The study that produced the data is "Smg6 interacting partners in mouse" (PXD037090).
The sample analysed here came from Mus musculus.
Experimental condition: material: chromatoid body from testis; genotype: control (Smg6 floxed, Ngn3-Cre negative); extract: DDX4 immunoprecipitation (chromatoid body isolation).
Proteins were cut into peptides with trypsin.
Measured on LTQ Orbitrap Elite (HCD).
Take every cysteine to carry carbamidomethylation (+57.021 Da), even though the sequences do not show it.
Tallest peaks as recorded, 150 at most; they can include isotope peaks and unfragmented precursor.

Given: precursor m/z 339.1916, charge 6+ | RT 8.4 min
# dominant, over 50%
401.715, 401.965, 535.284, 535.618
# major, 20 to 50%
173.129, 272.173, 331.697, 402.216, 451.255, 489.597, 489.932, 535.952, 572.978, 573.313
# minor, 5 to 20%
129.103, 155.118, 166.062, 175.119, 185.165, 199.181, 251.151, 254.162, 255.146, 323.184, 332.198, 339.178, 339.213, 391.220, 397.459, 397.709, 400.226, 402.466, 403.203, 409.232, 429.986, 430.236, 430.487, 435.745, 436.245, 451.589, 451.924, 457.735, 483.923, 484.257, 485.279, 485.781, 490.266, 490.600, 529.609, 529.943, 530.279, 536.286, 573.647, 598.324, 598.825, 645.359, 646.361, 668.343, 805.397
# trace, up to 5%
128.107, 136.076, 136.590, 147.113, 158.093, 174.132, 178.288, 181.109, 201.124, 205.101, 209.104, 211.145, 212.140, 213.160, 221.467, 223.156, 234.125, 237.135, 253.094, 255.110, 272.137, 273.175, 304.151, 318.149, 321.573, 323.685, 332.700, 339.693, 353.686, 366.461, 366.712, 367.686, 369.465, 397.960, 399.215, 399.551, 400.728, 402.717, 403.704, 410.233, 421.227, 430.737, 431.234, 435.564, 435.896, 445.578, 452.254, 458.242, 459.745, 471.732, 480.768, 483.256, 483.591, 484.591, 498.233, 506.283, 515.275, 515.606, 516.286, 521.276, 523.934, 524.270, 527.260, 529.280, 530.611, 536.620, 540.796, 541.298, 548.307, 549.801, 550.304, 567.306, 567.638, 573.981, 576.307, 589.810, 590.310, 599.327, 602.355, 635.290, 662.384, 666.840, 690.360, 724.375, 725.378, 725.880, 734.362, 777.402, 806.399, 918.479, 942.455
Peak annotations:
  175.119 y1 +R
  272.173 y2 +P
  136.590 y2(2+)
  409.232 y3 +H
  662.384 y5 +PR
  331.697 y5(2+)
  221.467 y5(3+)
  400.226 y6(2+) +H
  435.745 y7(2+) +A
  485.279 y8(2+) +V
  549.801 y9(2+) +E
  598.324 y10(2+) +P
  451.255 y11(3+) +R
  489.597 y12(3+) +D
  535.284 y13(3+) +H
  572.978 y14(3+) +L
  201.124 b2 +TV
  158.093 y1-NH3
  254.162 y2-H2O
  255.146 y2-NH3
  391.220 y3-H2O
  548.307 y4-NH3
  645.359 y5-NH3
  323.184 y5-NH3(2+)
  540.796 y9-H2O(2+)
  589.810 y10-NH3(2+)
  725.378 y12-NH3(2+)
  173.129 a2
  181.109 internal AH-CO
  185.165 internal VI-CO
  209.104 internal AH
  213.160 internal VI
  223.156 internal LH-CO
  251.151 internal LH
  253.094 internal HD
  272.137 internal DR
  498.233 internal DRPE
  174.132 a2 isotope
  273.175 y2 isotope
  323.685 y5-NH3(2+) isotope
  332.198 y5(2+) isotope
  332.700 y5(2+) 2nd isotope
  400.728 y6(2+) isotope
  410.233 y3 isotope
  436.245 y7(2+) isotope
  451.589 y11(3+) isotope
  451.924 y11(3+) 2nd isotope
  452.254 y11(3+) 3rd isotope
  485.781 y8(2+) isotope
  489.932 y12(3+) isotope
  490.266 y12(3+) 2nd isotope
  490.600 y12(3+) 3rd isotope
  535.618 y13(3+) isotope
  535.952 y13(3+) 2nd isotope
  536.286 y13(3+) 3rd isotope
  541.298 y9-H2O(2+) isotope
  550.304 y9(2+) isotope
  573.313 y14(3+) isotope
  573.647 y14(3+) 2nd isotope
  573.981 y14(3+) 3rd isotope
  590.310 y10-NH3(2+) isotope
  598.825 y10(2+) isotope
  599.327 y10(2+) 2nd isotope
  646.361 y5-NH3 isotope
  725.880 y12-NH3(2+) isotope
What it could be: {"TVILHDRPEVAHPRHPR": "99%"}
Monoisotopic mass: 2029.1082 Da
Mass error: -1.1 ppm
Share of listed intensity explained: 56%
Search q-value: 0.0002
Protein's organism: Mus musculus
Precursor neutral mass: 2029.106 Da
Residues whose order the peaks leave open: T1-V2, P13-R14